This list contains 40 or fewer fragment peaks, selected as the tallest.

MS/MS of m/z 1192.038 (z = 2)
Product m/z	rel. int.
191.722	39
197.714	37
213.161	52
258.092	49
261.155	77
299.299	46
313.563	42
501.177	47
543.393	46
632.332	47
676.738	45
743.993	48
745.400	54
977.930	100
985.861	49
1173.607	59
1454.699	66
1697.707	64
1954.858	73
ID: IVDTPC[+57.0215]NEMNTDTFLEEINK
Confidence: probable
Also possible: none in contention
Formula: C100H159N25O38S2; Monoisotopic mass: 2382.0719 Da; Backbone bonds with an ion: 6 of 19; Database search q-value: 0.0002; From protein: Probable aminopeptidase NPEPL1 (NPEPL1, Q8NDH3); Protein's organism: Homo sapiens; Precursor neutral mass: 2382.061 Da
What each peak is:
261.155: y2
632.332: y5
745.400: y6
1454.699: y12
1954.858: y16
977.930: y16++
213.161: b2
258.092: int. PC[+57.0215]
501.177: int. PC[+57.0215]NE

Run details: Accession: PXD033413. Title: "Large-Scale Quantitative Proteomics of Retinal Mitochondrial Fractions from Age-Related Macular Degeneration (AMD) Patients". Sample species: Homo sapiens. Proteins were proteolysed with trypsin. The mass spectrometer used for acquisition was Orbitrap Fusion Lumos.